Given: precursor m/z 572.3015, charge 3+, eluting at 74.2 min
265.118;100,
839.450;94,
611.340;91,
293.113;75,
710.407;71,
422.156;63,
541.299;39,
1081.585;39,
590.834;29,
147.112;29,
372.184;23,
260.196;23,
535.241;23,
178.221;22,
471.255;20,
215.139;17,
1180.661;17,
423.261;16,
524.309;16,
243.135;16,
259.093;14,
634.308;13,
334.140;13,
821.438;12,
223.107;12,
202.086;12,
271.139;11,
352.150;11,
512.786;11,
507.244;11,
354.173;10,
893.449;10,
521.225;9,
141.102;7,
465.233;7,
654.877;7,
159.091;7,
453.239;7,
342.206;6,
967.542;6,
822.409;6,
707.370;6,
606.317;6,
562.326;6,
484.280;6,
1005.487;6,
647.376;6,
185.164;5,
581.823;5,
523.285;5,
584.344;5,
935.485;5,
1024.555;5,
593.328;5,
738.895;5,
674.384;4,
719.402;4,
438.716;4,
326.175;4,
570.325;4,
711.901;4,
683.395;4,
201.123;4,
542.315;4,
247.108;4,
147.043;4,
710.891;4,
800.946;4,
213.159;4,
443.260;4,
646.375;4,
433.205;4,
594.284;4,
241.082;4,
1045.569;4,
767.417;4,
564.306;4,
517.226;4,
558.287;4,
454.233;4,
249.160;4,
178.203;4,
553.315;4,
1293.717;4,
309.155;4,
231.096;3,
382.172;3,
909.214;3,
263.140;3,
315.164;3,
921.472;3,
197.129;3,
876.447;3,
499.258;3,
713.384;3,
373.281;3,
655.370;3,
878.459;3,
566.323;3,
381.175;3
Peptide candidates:
* YEEIVK[+114.0429]EVSTYIK	confident
Precursor mass error: +0.1 ppm
Explained intensity: 73%
Bond coverage: 11 of 12
Measured neutral mass: 1713.883 Da
Order taken from the database: Y1-E2
Annotation: {"147.112": "y(1)", "185.164": "internal IV-CO", "213.159": "internal IV", "215.139": "internal EI-CO", "231.096": "internal EE-CO", "241.082": "internal EE-H2O", "243.135": "internal EI", "259.093": "internal EE", "260.196": "y(2)", "265.118": "a(2)", "293.113": "b(2)", "334.140": "internal STY-H2O", "352.150": "internal STY", "422.156": "b(3)", "423.261": "y(3)", "465.233": "internal STYI", "471.255": "internal VK[+114.0429]E", "507.244": "a(4)", "517.226": "b(4)-H2O", "524.309": "y(4)", "535.241": "b(4)", "541.299": "y(8)++", "558.287": "internal K[+114.0429]EVS", "570.325": "internal VK[+114.0429]EV", "581.823": "y(9)-H2O++", "584.344": "internal EIVK[+114.0429]", "590.834": "y(9)++", "593.328": "y(5)-H2O", "606.317": "a(5)", "611.340": "y(5)", "634.308": "b(5)", "647.376": "y(10)++", "710.407": "y(6)", "711.901": "y(11)++", "767.417": "y(12)-H2O++", "821.438": "y(7)-H2O", "839.450": "y(7)", "876.447": "b(6)", "1005.487": "b(7)", "1081.585": "y(8)", "1180.661": "y(9)"}

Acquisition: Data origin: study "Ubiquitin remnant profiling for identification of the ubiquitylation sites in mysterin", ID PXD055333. Sample species: Homo sapiens. Recorded for this sample: strain: HEK293T; material: cells; genotype: mysterin ATPase mutant (K2426A/K2775A) overexpression; extract: K-ε-GG ubiquitin remnant peptide enrichment. Proteolysis: trypsin. The instrument in this experiment was Orbitrap Fusion Lumos; ions were fragmented by HCD.